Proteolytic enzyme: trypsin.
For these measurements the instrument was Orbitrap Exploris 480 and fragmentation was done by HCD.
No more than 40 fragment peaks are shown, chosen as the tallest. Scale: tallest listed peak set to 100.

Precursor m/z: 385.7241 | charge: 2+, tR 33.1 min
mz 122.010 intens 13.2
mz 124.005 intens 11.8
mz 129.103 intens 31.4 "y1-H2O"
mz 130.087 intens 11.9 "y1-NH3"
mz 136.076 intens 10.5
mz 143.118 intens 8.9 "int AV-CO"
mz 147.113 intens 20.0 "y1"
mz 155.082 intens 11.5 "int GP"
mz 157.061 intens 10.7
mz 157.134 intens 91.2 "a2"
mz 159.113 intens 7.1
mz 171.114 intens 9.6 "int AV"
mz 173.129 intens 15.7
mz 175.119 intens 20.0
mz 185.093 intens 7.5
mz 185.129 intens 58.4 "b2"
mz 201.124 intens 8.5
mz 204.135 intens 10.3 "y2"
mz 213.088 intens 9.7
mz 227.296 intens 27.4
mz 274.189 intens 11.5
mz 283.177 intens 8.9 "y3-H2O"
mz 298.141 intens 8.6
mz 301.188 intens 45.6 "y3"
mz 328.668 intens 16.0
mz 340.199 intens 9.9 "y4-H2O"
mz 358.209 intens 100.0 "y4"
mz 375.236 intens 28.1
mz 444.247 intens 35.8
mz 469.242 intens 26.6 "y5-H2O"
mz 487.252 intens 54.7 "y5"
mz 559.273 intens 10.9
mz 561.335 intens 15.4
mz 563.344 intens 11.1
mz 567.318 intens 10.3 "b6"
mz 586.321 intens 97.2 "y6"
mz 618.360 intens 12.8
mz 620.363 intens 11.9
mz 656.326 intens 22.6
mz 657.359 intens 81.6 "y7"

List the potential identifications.
LAVEGPGK (99%)

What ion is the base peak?
m/z: 358.209 | Ion: y4 | Description: the last 4 residues (GPGK), charge 1+